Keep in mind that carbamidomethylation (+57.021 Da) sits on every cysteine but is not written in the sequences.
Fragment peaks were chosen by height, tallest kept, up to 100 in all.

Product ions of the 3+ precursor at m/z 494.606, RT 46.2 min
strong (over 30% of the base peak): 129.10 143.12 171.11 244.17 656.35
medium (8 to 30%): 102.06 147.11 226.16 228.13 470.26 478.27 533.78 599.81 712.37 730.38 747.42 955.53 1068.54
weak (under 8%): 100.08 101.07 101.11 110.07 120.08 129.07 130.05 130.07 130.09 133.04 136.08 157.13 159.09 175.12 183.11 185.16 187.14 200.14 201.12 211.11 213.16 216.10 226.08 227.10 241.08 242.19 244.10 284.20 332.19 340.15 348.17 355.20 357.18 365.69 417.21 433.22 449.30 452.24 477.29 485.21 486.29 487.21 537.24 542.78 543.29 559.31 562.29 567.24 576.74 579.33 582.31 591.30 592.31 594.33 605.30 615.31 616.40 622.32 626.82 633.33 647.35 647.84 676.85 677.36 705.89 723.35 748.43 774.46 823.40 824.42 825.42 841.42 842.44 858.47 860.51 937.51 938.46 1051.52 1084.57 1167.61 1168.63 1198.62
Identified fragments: 101.11 [immonium K] | 102.06 [immonium E] | 129.10 [y1-H2O] | 130.09 [y1-NH3] | 136.08 [immonium Y] | 143.12 [a2] | 147.11 [y1] | 171.11 [b2] | 185.16 [VL-CO internal] | 200.14 [LN-CO internal] | 213.16 [VL internal] | 226.16 [y2-H2O] | 227.10 [EP internal] | 228.13 [LN internal] | 244.17 [y2] | 284.20 [b3] | 355.20 [y3-H2O] | 357.18 [y6-NH3++] | 365.69 [y6++] | 470.26 [y4] | 478.27 [y8++] | 533.78 [y9-H2O++] | 542.78 [y9++] | 591.30 [y10-NH3++] | 599.81 [y10++] | 615.31 [y5-H2O] | 633.33 [y5] | 647.35 [y11-H2O++] | 647.84 [y11-NH3++] | 656.35 [y11++] | 705.89 [y12++] | 712.37 [y6-H2O] | 730.38 [y6] | 858.47 [y7] | 937.51 [y8-H2O] | 955.53 [y8] | 1084.57 [y9] | 1198.62 [y10]
What it could be:
1) AVLNEPKPYPEPK [99%]
Modified residues: none; Chemical formula: C69H108N16O20; Backbone bonds with an ion: 11 of 12; Specificity: one end was not made by the enzyme; Residues whose order the peaks leave open: P10-E11

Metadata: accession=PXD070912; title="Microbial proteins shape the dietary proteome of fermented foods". Sample details: material: tempeh; extract: SDS lysate, S-Trap tryptic peptides. Protease: trypsin. Acquisition: HCD on Orbitrap Exploris 480.